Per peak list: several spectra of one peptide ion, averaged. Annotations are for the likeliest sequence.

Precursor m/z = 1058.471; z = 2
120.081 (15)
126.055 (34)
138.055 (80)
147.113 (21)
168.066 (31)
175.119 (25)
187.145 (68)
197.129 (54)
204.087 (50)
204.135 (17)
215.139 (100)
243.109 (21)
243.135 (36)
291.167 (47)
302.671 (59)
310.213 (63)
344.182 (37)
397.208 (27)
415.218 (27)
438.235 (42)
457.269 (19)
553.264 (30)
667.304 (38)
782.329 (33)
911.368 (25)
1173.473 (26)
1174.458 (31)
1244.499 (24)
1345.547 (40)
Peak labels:
- y1+, 147.113
- y2+, 204.135
- y3+, 291.167
- y4+, 438.235
- y5+, 553.264
- y6+, 667.304
- y7+, 782.329
- y8+, 911.368
- y10+, 1173.473
- y11+, 1244.499
- y12+, 1345.547
- b2+, 215.139
- b4+, 457.269
- b2-H2O+, 197.129
- b3-H2O+, 310.213
- a2+, 187.145
- IE internal, 243.135
- TIE internal, 344.182
- TIEA internal, 415.218
- immonium F, 120.081
- y10+ iso1, 1174.458
Candidates:
* ITIEAN(deam)QTADFEDNDFSGK | confident
Modified residues: deamidation on N6
Explained intensity: 71%
Backbone bonds with an ion: 13 of 18
Source protein: Uncharacterized protein YfdQ (yfdQ, P76513)
Position in protein: 168-186
Organism: Escherichia coli
Order taken from the database: I1-T2, I3-E4, A5-Q7, D10-F11

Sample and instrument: Origin (species): Escherichia coli. Acquired with HCD fragmentation.